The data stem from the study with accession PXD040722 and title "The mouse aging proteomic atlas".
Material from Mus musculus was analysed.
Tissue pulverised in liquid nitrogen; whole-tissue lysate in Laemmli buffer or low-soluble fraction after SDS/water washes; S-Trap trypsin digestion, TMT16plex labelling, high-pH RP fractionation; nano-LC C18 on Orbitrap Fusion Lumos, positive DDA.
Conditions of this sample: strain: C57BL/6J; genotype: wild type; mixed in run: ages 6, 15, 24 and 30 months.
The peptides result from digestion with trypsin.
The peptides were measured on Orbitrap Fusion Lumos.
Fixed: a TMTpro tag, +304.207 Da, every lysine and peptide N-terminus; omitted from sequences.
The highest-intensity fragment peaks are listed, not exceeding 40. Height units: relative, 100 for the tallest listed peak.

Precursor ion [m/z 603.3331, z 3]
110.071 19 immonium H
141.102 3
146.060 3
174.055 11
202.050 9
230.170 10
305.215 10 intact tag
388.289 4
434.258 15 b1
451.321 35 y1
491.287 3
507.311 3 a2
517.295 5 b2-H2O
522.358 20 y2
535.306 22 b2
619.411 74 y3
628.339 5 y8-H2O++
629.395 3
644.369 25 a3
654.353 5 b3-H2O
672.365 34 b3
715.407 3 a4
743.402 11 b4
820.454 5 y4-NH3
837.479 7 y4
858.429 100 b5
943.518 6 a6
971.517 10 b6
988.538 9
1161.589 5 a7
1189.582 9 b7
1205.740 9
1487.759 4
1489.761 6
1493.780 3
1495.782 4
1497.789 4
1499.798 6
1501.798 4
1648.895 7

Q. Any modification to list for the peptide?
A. Yes, the following: dioxidation on W7.

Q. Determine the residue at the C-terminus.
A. Residue: lysine (K).

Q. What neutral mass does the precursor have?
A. Mass (neutral) 1806.977 Da, computed as (m/z − 1.00728) × 3.

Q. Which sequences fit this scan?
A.
1) ETHADLW[Dioxidation]PAK (fairly confident, 90%)

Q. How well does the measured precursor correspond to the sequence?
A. The calculated m/z comes out at 603.3327, for an error of +0.7 ppm.

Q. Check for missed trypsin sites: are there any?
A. No.